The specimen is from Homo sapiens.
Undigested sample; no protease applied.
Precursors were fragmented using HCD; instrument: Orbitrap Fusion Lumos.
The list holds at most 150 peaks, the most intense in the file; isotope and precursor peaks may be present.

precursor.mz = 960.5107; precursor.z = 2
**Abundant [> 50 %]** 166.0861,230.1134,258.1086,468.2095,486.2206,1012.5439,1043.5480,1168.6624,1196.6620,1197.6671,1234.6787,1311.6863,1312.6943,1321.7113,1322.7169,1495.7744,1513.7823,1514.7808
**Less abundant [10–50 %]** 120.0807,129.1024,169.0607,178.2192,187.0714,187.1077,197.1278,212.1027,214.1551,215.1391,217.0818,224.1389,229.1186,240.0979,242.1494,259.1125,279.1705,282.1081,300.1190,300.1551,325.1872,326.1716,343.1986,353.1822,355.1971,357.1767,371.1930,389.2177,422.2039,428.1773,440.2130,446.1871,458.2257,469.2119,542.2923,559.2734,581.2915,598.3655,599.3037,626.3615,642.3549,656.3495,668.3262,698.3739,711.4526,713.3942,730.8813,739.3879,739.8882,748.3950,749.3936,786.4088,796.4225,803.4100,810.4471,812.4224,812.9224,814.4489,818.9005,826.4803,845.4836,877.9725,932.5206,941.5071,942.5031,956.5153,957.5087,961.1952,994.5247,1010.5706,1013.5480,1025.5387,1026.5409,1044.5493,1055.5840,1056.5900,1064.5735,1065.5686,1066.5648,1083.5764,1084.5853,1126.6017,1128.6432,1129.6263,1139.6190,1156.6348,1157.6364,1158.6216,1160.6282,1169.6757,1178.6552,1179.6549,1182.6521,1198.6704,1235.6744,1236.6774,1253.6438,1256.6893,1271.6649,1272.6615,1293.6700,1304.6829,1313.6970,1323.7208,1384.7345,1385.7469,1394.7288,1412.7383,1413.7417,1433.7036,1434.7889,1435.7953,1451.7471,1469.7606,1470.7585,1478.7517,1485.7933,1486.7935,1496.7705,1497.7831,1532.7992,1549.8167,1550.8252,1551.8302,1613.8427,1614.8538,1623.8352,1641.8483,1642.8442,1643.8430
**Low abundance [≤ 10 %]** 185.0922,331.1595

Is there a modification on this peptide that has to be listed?
No reportable modification.

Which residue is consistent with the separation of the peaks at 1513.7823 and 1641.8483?
The match is glutamine (Q): gap 128.0660, residue mass 128.0586.

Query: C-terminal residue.
Phenylalanine, written F.

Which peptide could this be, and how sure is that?
EGALDLSGLRAIDTTQLF
How sure: 0.99

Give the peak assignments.
120.0807 (immonium F), 166.0861 (y1), 169.0607 (b2-H2O), 187.0714 (b2), 214.1551 (internal QL-CO), 217.0818 (internal DT), 229.1186 (internal LD), 230.1134 (a3), 240.0979 (b3-H2O), 242.1494 (internal QL), 258.1086 (b3), 259.1125 (b3 iso1), 279.1705 (y2), 300.1551 (internal ALD), 331.1595 (internal TTQ), 343.1986 (a4), 353.1822 (b4-H2O), 357.1767 (internal GALD), 371.1930 (b4), 389.2177 (y3-H2O), 446.1871 (internal DTTQ), 458.2257 (a5), 468.2095 (b5-H2O), 469.2119 (b5-H2O iso1), 486.2206 (b5), 542.2923 (b11(2+)), 581.2915 (b6-H2O), 599.3037 (b6), 656.3495 (b13(2+)), 668.3262 (b7-H2O), 748.3950 (b15-H2O(2+)), 812.4224 (b16-H2O(2+)), 812.9224 (b16-H2O(2+) iso1), 877.9725 (b17(2+)), 994.5247 (b10-H2O), 1012.5439 (b10), 1013.5480 (b10 iso1), 1055.5840 (a11), 1056.5900 (a11 iso1), 1064.5735 (y9), 1065.5686 (b11-H2O), 1066.5648 (b11-H2O iso1), 1083.5764 (b11), 1084.5853 (b11 iso1), 1160.6282 (y10-NH3), 1168.6624 (a12), 1169.6757 (a12 iso1), 1178.6552 (b12-H2O), 1179.6549 (b12-H2O iso1), 1196.6620 (b12), 1197.6671 (b12 iso1), 1198.6704 (b12 iso2), 1234.6787 (y11), 1235.6744 (y11 iso1), 1236.6774 (y11 iso2), 1293.6700 (b13-H2O), 1304.6829 (y12-NH3), 1311.6863 (b13), 1312.6943 (b13 iso1), 1313.6970 (b13 iso2), 1321.7113 (y12), 1322.7169 (y12 iso1), 1323.7208 (y12 iso2), 1384.7345 (a14), 1385.7469 (a14 iso1), 1394.7288 (b14-H2O), 1412.7383 (b14), 1413.7417 (b14 iso1), 1434.7889 (y13), 1435.7953 (y13 iso1), 1485.7933 (a15), 1486.7935 (a15 iso1), 1495.7744 (b15-H2O), 1496.7705 (b15-H2O iso1), 1497.7831 (b15-H2O iso2), 1513.7823 (b15), 1514.7808 (b15 iso1), 1532.7992 (y14-NH3), 1549.8167 (y14), 1550.8252 (y14 iso1), 1551.8302 (y14 iso2), 1613.8427 (a16), 1614.8538 (a16 iso1), 1623.8352 (b16-H2O), 1641.8483 (b16), 1642.8442 (b16 iso1), 1643.8430 (b16 iso2)